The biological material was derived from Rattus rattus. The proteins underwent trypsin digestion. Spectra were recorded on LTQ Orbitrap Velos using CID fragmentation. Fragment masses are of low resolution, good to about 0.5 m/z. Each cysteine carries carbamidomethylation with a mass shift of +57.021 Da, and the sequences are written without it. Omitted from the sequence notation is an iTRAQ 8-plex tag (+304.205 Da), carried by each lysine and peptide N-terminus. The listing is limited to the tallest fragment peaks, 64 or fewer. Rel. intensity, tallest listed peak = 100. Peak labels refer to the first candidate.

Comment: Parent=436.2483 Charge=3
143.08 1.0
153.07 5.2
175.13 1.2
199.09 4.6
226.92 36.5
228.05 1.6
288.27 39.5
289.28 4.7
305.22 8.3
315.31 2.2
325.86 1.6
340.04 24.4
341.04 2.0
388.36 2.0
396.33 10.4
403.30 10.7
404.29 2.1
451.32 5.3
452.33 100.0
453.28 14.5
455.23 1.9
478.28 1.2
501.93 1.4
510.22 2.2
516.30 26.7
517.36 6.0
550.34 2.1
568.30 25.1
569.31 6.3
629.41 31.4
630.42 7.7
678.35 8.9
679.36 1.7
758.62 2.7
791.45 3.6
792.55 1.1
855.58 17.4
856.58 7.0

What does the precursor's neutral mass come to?
1305.723 Da, from (m/z − 1.00728) × 3.

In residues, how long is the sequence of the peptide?
8 amino acid residues.

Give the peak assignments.
b1 452.33
y2 288.27
b1^2+ 226.92
y5 629.41
y4 516.30
b3^2+ 340.04
y7 855.58
b1 13C 453.28
y3 403.30
b4^2+ 396.33
b3 678.35
y5 13C 630.42
y7 13C 856.58
y4 13C 517.36
b4 791.45
y6 758.62
y5^2+ 315.31
y3 13C 404.29
b3 13C 679.36
y1 175.13
b4 13C 792.55

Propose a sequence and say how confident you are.
M(ox)PELIDIR
Confidence in the match: 99%